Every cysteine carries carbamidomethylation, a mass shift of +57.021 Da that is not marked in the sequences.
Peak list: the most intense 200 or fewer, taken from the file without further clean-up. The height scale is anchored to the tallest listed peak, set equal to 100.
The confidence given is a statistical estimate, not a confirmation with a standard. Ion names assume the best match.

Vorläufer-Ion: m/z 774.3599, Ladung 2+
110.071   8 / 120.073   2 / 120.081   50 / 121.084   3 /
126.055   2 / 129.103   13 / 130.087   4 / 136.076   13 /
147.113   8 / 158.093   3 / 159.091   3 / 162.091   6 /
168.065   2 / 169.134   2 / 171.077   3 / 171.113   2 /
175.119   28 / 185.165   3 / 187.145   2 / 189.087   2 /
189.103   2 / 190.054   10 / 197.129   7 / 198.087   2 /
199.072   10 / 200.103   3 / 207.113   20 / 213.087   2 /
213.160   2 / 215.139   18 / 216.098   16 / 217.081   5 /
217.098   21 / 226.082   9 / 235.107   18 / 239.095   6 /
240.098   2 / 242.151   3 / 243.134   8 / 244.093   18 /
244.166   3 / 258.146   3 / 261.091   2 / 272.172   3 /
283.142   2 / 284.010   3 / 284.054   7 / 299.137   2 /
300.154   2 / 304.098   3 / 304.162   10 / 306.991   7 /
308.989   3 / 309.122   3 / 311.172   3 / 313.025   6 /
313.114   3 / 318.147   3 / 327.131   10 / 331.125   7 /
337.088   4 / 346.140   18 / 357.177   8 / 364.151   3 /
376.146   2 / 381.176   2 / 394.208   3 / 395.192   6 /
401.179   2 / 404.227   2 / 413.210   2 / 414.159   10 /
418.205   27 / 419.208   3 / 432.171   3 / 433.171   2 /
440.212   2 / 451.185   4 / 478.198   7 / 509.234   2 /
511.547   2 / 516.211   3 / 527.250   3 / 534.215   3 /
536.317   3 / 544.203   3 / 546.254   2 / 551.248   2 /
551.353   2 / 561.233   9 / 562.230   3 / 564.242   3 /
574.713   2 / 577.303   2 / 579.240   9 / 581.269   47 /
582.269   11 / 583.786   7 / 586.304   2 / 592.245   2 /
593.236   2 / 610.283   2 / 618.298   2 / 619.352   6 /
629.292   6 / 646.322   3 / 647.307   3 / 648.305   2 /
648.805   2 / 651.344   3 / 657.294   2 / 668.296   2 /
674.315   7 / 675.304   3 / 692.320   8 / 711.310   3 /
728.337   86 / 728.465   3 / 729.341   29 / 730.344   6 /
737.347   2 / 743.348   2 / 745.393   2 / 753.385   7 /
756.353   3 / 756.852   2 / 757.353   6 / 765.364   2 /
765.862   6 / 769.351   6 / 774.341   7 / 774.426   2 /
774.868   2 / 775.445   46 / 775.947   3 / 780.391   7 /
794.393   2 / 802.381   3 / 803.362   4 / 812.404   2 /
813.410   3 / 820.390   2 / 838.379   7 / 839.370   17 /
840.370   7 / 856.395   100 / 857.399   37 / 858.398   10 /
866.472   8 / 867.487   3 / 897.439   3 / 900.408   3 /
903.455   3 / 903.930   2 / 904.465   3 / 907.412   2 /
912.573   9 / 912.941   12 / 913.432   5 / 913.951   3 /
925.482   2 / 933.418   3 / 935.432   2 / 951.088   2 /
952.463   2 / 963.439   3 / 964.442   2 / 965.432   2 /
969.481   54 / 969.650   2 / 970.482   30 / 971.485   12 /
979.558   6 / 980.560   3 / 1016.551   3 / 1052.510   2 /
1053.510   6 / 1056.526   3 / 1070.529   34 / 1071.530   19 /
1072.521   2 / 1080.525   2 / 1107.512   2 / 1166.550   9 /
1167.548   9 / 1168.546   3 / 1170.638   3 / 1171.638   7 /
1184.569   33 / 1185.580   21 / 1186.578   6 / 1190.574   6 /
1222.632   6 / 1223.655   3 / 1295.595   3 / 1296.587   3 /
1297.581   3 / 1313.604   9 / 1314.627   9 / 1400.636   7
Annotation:
y1 +R	175.119
y2 +E	304.162
y3 +N	418.205
y4 +Y	581.269
y5 +F	728.337
y6 +Q	856.395
y7 +L	969.481
y8 +T	1070.529
y9 +N	1184.569
y10 +E	1313.604
y11 +S	1400.636
b2 +FS	235.107
b3 +E	364.151
b4 +N	478.198
b5 +T	579.240
b6 +L	692.320
b7 +Q	820.390
y1-NH3	158.093
y3-NH3	401.179
y4-NH3	564.242
y5-NH3	711.310
y6-H2O	838.379
y6-NH3	839.370
y8-H2O	1052.510
y8-NH3	1053.510
y8-NH3(2+)	527.250
y9-H2O	1166.550
y9-H2O(2+)	583.786
y10-H2O	1295.595
y10-NH3	1296.587
b2-H2O	217.098
b3-H2O	346.140
b5-H2O	561.233
b6-H2O	674.315
b6-NH3	675.304
b7-H2O	802.381
b7-NH3	803.362
a2	207.113
a5	551.248
internal TL-CO	187.145
internal SE-CO	189.087
internal TL-H2O	197.129
internal NT-H2O	198.087
internal SE-H2O	199.072
internal TL	215.139
internal NT	216.098
internal SE	217.081
internal EN-H2O	226.082
internal LQ	242.151
internal EN	244.093
internal SEN-H2O	313.114
internal SEN	331.125
internal SENT	432.171
imm. F	120.081
imm. Y	136.076
imm. F 13C	121.084
y3 13C	419.208
y4 13C	582.269
y5 13C	729.341
y5 13C2	730.344
y6-NH3 13C	840.370
y6 13C	857.399
y6 13C2	858.398
y7 13C	970.482
y7 13C2	971.485
y8 13C	1071.530
y9-H2O 13C	1167.548
y9-H2O 13C2	1168.546
y9 13C	1185.580
y9 13C2	1186.578
y10-NH3 13C	1297.581
Potential peptides:
1. FSENTLQFYNER 0.99
PTMs: none
Formula: C69H98N18O23
Calculated mass: 1546.7052 Da
Precursor error: +0.0 ppm
Protein match: Mediator of RNA polymerase II transcription subunit 24 (MED24, O75448)
Position in protein: 651-662
Organism: Homo sapiens
Neutral mass: 1546.705 Da
Stretches of unproven order: none

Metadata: The material is from Homo sapiens. The experiment used HCD for fragmentation.